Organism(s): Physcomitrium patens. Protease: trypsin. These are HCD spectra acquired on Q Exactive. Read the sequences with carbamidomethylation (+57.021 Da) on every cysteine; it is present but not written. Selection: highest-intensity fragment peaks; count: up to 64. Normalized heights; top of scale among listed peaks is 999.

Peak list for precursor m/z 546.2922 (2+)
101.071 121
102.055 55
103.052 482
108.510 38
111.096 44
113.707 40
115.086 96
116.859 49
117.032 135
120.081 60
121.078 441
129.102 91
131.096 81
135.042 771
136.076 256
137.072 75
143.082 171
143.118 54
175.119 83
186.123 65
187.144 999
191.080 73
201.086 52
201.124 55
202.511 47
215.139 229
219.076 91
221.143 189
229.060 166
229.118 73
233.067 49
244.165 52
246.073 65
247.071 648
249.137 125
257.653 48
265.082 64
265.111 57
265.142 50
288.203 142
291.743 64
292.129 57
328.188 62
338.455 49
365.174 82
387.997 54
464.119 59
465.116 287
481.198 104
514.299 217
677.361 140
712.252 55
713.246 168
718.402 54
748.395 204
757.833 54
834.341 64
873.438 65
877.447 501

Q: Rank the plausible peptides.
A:
  TIEAYPELR | 0.99

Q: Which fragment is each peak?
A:
175.119,y1+
288.203,y2+
514.299,y4+
257.653,y4++
677.361,y5+
748.395,y6+
877.447,y7+
215.139,b2+
249.137,y4-NH3++
187.144,a2+
102.055,immonium E
136.076,immonium Y

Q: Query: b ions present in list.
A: b2.

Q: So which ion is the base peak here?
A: m/z 187.144 is identified as a2+, representing the first 2 residues (TI), charge 1+, minus CO.

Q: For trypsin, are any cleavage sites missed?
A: Missed sites: 0.